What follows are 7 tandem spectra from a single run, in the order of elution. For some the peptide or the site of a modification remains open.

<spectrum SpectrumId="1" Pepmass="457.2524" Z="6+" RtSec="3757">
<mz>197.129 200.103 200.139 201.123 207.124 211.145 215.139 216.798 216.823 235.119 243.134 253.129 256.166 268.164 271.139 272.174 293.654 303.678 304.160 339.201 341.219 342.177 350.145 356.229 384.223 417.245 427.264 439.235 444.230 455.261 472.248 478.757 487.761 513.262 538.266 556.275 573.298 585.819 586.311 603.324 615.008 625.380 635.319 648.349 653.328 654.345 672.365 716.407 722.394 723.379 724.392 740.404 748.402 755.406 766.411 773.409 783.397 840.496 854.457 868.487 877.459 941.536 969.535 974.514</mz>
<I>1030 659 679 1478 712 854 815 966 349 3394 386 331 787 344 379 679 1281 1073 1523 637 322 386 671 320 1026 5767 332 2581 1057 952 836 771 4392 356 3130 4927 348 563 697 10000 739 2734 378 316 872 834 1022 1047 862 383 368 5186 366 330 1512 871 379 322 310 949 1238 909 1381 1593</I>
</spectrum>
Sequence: ALAAAGLEVTSIRDVTPVPHN(deam)GARPPK
Match probability: 0.90
Formula: C120H200N36O37; From protein: Small ribosomal subunit protein uS11 (rpsK, P59378); Protein's organism: Streptococcus mutans
What each peak is:
341.219,y3
625.380,y6
740.404,y7
877.459,y8
439.235,y8^2
974.514,y9
487.761,y9^2
585.819,y11^2
648.349,y18^3
256.166,b3
455.261,b6
724.392,b22^3
723.379,y7-NH3
427.264,a6
200.103,AAG internal
271.139,AAAG internal
350.145,PHN(deam) internal
472.248,SIRD internal

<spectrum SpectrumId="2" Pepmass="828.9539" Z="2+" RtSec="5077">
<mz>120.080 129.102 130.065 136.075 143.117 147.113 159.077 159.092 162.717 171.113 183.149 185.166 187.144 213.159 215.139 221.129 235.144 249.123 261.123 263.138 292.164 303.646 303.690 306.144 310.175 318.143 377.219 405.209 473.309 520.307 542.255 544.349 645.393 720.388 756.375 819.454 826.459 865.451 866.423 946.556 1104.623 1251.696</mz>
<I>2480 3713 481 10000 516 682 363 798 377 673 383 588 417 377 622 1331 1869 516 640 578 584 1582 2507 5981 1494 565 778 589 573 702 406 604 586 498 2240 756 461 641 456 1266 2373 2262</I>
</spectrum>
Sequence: AAYVFGTSTLTAAALAK at M+1
Match probability: 0.99
Formula: C76H122N18O23
What each peak is:
147.113,y1
473.309,y5
544.349,y6
645.393,y7
946.556,y10
1104.623,y12
1251.696,y13
306.144,b3
405.209,b4
129.102,y1-H2O
377.219,a4
819.454,prec-H2O^2
159.077,GT internal
187.144,TL-CO internal
215.139,TL internal
235.144,YV-CO internal
263.138,YV internal
120.080,immonium F
136.075,immonium Y

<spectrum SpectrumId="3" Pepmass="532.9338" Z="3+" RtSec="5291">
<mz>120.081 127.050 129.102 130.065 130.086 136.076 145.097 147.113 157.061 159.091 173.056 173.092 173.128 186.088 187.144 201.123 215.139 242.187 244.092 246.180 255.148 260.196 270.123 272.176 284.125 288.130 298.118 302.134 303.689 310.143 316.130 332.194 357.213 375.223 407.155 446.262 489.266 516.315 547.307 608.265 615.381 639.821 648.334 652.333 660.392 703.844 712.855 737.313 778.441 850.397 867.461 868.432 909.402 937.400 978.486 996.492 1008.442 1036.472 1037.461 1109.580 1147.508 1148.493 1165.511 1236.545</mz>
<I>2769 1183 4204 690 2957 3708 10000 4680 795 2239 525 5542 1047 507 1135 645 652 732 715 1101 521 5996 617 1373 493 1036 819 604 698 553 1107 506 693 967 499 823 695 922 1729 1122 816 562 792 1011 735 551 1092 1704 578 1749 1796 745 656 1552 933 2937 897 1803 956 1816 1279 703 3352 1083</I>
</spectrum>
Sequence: TAEWIEGQITADLK + a sodium ion in place of a proton (+21.982 Da) (site open)
Match probability: 0.90
From protein: Triosephosphate isomerase (tpiA, P72484); Protein's organism: Streptococcus mutans
What each peak is:
147.113,y1
260.196,y2
375.223,y3
446.262,y4
547.307,y5
660.392,y6
996.492,y9
1109.580,y10
648.334,y11^2
712.855,y12^2
173.092,b2
302.134,b3
937.400,b8
129.102,y1-H2O
130.086,y1-NH3
242.187,y2-H2O
357.213,y3-H2O
978.486,y9-H2O
639.821,y11-NH3^2
703.844,y12-H2O^2
284.125,b3-H2O
145.097,a2
909.402,a8
186.088,GQ internal
187.144,IT-CO internal
215.139,IT internal
298.118,EW-H2O internal
316.130,EW internal
159.091,immonium W

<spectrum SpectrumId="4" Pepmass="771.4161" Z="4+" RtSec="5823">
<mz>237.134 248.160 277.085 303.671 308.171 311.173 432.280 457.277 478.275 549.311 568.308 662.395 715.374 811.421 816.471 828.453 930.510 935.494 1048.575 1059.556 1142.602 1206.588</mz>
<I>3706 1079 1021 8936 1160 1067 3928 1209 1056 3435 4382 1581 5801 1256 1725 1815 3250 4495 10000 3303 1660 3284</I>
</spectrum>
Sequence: VHAGLAIDTGIPKDNIFIM(ox)ENGDVLALTK at M+1
Match probability: 0.85
Other possibilities: none of these (prob. 0.15)
Formula: C137H225N35O43S; From protein: Ribonuclease J (rnj, A0AAX1K145); Protein's organism: Streptococcus mutans
What each peak is:
248.160,y2
432.280,y4
816.471,y8
930.510,y9
1059.556,y10
1206.588,y11
237.134,b2
308.171,b3
478.275,b5
549.311,b6
662.395,b7
935.494,b10
1048.575,b11
1142.602,y11-CH4SO
277.085,M(ox)E internal
568.308,PKDNI internal
715.374,PKDNIF internal

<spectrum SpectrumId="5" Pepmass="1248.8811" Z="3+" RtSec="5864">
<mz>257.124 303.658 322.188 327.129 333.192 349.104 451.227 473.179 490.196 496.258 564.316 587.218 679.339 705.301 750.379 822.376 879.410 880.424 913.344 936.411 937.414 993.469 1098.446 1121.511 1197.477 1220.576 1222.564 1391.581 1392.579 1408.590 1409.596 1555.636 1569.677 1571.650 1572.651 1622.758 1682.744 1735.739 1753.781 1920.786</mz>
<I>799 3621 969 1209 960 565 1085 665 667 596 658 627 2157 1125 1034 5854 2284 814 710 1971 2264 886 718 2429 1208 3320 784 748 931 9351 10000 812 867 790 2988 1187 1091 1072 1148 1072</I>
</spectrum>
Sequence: LAHEIDAENQVGC(cam)MLAAGQYYPN(deam)TC(cam)NPNDYWK at M+1
Match probability: 0.50
Other possibilities: LAHEIDAENQVGC(cam)MLAAGQ(deam)YYPNTC(cam)NPNDYWK at M+1 (prob. 0.20); LAHEIDAENQVGC(cam)MLAAGQYYPNTC(cam)NPNDYWK at M+2 (prob. 0.15); none of these (prob. 0.15)
Either deamidation, or the instrument picked a heavier isotope.
From protein: 6-phospho-beta-glucosidase (ascB, Q8DU50); Protein's organism: Streptococcus mutans
What each peak is for the leading candidate:
333.192,y2
496.258,y3
822.376,y6
936.411,y7
1197.477,y9
1409.596,y11
705.301,y11^2
1572.651,y12
1735.739,y13
1920.786,y15
322.188,b3
451.227,b4
564.316,b5
679.339,b6
750.379,b7
879.410,b8
993.469,b9
1121.511,b10
1220.576,b11
1391.581,y11-H2O
1392.579,y11-NH3
1555.636,y12-NH3
257.124,AGQ internal
327.129,PND internal
473.179,TC(cam)NP internal
490.196,PNDY internal
937.414,y7 13C

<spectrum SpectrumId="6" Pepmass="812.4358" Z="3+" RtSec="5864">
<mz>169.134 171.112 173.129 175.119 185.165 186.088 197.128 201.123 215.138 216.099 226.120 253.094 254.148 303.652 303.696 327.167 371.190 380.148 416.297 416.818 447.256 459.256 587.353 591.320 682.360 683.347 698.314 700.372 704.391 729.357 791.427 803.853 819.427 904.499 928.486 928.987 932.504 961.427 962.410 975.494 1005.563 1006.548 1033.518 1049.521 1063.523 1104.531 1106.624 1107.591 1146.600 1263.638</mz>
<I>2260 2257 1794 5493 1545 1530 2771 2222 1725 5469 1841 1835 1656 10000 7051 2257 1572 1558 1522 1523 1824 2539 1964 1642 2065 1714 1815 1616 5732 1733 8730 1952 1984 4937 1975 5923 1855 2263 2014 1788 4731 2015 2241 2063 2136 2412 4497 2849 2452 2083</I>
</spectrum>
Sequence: NTANSVLPSAATSLTTLSSGLTQAK at M+2
Match probability: 0.90
Formula: C102H177N29O39; From protein: YhgE/Pip domain-containing protein (IGS65_007450, A0AAX1K1U7); Protein's organism: Streptococcus mutans
What each peak is:
447.256,y4
704.391,y7
791.427,y8
904.499,y9
1005.563,y10
1106.624,y11
216.099,b2
700.372,b7
201.123,y2-NH3
682.360,b7-H2O
683.347,b7-NH3
327.167,PSAA internal

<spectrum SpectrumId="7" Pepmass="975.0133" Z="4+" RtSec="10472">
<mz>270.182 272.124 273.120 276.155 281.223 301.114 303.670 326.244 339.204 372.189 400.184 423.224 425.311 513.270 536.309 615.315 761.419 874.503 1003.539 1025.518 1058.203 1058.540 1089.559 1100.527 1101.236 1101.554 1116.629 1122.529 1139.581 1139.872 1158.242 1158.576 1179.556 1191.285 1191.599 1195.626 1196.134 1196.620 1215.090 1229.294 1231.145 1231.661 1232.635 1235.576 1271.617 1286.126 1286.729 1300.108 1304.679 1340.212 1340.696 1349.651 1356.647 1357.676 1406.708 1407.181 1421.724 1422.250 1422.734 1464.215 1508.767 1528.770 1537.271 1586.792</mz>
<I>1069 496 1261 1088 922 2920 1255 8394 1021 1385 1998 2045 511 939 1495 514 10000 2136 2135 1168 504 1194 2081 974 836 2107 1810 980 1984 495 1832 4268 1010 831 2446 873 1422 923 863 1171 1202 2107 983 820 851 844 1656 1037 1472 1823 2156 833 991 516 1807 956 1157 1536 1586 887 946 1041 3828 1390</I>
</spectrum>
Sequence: VILVGDGAVGSSYAFALVNQGIAQELGIIEIPQLFEK, carrying a calcium ion in place of two protons (+37.947 Da) at an undetermined site
Match probability: 0.90
From protein: L-lactate dehydrogenase (ldh, P26283); Protein's organism: Streptococcus mutans
What each peak is:
276.155,y2
423.224,y3
536.309,y4
761.419,y6
874.503,y7
1003.539,y8
1116.629,y9
1286.729,y11
1089.559,y19^2
1195.626,y21^2
1231.145,y22^2
1304.679,y23^2
1340.212,y24^2
1421.724,y25^2
1508.767,y27^2
1537.271,y28^2
1586.792,y29^2
326.244,b3
425.311,b4
1528.770,y28-NH3^2
270.182,LVG internal
272.124,VGD internal
301.114,GDGA internal
339.204,IPQ internal
615.315,PQLFE internal
1196.134,y21^2 13C

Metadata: Sample origin: Streptococcus mutans serotype C. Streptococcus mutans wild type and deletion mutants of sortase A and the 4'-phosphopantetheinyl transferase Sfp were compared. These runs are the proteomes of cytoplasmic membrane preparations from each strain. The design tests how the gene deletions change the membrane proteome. Bligh and Dyer protein extraction, trypsin/Lys-C digestion, nanoLC on C18 with a 260 min gradient, Q Exactive HF Orbitrap, label-free, data-dependent acquisition. Recorded for this sample: material: cytoplasmic membrane; medium: Terleckyj defined medium; genotype: wild type. Digestion enzyme: trypsin. Tandem mass spectra were obtained on Q Exactive HF.